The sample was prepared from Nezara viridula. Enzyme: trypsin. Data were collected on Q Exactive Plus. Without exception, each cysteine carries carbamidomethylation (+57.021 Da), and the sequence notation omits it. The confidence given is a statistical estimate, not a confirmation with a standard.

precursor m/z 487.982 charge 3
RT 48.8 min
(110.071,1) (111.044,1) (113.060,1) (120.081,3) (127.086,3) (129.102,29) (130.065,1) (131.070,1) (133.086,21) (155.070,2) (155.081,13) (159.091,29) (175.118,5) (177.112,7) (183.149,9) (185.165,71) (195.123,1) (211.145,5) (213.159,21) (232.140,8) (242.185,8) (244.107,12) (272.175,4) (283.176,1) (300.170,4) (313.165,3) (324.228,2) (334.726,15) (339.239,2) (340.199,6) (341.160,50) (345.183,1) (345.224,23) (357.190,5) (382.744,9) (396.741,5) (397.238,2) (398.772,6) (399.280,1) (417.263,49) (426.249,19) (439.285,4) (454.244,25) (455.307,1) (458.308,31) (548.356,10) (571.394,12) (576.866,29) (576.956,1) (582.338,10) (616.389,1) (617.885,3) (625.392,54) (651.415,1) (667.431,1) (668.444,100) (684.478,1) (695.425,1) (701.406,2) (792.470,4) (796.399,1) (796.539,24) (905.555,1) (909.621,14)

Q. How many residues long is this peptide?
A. Its length is 13 residues.

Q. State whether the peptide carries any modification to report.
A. None to report.

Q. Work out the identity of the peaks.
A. 175.118 [y1] | 232.140 [y2] | 345.224 [y3] | 458.308 [y4] | 571.394 [y5] | 668.444 [y6] | 334.726 [y6++] | 796.539 [y7] | 398.772 [y7++] | 909.621 [y8] | 548.356 [y9++] | 576.866 [y10++] | 625.392 [y11++] | 417.263 [y11+++] | 213.159 [b2] | 651.415 [y6-NH3] | 185.165 [a2] | 127.086 [PG-CO internal] | 155.081 [PG internal] | 183.149 [PI-CO internal] | 211.145 [PI internal] | 242.185 [LK internal] | 244.107 [GW internal] | 272.175 [WL-CO internal] | 300.170 [WL internal] | 324.228 [PII internal] | 339.239 [LKP internal] | 341.160 [PGW internal] | 357.190 [GWL internal] | 454.244 [PGWL internal] | 582.338 [PGWLK internal] | 159.091 [Imm-W]

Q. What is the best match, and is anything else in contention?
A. LVPGWLKPIIIGR, confident, 99%